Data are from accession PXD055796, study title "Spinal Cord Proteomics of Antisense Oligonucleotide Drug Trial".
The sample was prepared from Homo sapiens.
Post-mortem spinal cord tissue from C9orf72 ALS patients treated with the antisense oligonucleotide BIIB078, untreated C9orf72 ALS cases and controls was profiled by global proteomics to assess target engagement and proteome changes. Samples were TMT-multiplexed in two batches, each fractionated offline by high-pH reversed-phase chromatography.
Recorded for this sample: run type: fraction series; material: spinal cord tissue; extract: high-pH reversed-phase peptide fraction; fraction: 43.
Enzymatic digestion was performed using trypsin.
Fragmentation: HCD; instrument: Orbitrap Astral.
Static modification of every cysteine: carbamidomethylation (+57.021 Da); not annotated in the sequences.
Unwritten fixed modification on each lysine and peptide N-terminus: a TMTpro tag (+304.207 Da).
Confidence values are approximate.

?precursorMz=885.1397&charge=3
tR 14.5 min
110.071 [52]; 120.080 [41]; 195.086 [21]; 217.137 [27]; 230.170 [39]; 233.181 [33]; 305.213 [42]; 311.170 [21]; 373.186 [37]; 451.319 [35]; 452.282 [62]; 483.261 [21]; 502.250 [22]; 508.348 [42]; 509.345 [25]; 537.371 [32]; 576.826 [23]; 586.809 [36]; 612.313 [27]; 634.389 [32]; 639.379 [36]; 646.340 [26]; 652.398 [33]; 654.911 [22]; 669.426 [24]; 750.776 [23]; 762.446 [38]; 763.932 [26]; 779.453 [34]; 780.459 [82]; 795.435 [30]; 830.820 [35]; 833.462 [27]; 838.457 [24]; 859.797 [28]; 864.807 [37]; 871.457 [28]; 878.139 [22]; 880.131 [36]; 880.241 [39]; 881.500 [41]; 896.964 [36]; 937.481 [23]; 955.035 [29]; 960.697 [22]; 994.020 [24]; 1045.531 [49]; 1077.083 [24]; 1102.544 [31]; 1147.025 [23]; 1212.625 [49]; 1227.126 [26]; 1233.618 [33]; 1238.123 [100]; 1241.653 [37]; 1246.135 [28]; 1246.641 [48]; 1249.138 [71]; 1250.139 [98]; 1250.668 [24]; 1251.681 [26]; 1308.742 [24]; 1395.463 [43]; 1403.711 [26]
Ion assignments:
- y1 +K, 451.319
- y3 +MG, 639.379
- y5 +GH, 833.462
- y14++, 937.481
- b1 +F, 452.282
- b3 +LS, 652.398
- b4 +Q, 780.459
- b3-H2O, 634.389
- b4-H2O, 762.446
- a2, 537.371
- int. QPF, 373.186
- immonium H, 110.071
- immonium F, 120.080
- intact tag, 305.213
First choice: FLSQPFQVAEVFTGHMGK + a sodium ion in place of a proton (+21.982 Da) (site open)
Assignment confidence: 0.40